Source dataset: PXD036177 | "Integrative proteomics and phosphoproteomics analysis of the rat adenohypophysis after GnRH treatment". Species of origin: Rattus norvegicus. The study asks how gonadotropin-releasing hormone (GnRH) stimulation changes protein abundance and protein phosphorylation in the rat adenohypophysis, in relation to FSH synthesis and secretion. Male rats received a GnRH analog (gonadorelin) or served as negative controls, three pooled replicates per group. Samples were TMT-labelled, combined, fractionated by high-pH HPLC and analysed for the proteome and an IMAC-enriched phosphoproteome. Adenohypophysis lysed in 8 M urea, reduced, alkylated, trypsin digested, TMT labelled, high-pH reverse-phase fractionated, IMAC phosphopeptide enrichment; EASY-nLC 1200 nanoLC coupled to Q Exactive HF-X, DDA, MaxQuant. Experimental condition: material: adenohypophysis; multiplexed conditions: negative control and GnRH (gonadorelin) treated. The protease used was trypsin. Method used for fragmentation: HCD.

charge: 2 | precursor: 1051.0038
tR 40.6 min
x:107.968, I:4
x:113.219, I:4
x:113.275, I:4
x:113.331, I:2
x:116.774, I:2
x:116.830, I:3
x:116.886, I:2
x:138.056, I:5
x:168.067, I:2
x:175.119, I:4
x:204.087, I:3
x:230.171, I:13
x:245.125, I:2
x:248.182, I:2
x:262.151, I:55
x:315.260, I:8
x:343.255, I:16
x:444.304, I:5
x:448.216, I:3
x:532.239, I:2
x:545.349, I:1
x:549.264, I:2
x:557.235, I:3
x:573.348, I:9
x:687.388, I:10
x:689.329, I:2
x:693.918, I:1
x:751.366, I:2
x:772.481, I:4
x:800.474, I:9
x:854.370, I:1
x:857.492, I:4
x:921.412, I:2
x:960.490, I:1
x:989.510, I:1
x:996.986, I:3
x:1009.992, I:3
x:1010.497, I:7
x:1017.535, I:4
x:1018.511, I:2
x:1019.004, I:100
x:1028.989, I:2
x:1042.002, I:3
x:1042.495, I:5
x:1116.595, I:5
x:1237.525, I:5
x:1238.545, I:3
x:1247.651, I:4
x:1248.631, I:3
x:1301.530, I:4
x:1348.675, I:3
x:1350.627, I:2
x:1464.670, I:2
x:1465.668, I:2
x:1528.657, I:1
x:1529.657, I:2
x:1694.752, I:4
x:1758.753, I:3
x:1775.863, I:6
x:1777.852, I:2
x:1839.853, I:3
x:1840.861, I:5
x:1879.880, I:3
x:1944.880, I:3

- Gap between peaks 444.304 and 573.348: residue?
  The observed gap, 129.044, agrees with the residue mass of glutamate (E), 129.043.

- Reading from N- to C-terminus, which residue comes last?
  It is arginine (R).

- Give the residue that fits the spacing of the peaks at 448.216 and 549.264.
  Taking the difference yields 101.048, in agreement with threonine (T), residue mass 101.048.

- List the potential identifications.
  * [TMT6plex]-ITENIGC[Carbamidomethyl]VMTGM[Oxidation]TADSR (prob. 0.99)

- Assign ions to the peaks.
  175.119 (y1), 262.151 (y2), 448.216 (y4), 549.264 (y5), 854.370 (y8), 1301.530 (y12), 1528.657 (y14), 1758.753 (y16), 343.255 (b1), 444.304 (b2), 573.348 (b3), 687.388 (b4), 800.474 (b5), 857.492 (b6), 1017.535 (b7), 1116.595 (b8), 1348.675 (b10), 1839.853 (b15), 245.125 (y2-NH3), 532.239 (y5-NH3), 921.412 (y9-CH4SO), 1237.525 (y12-CH4SO), 1464.670 (y14-CH4SO), 1694.752 (y16-CH4SO), 1775.863 (b15-CH4SO), 315.260 (a1), 545.349 (a3), 772.481 (a5), 1019.004 (p-CH4SO^2), 1042.002 (p-H2O^2), 1042.495 (p-NH3^2), 230.171 (cleaved tag), 1465.668 (y14-CH4SO+i), 1529.657 (y14+i), 1840.861 (b15+i)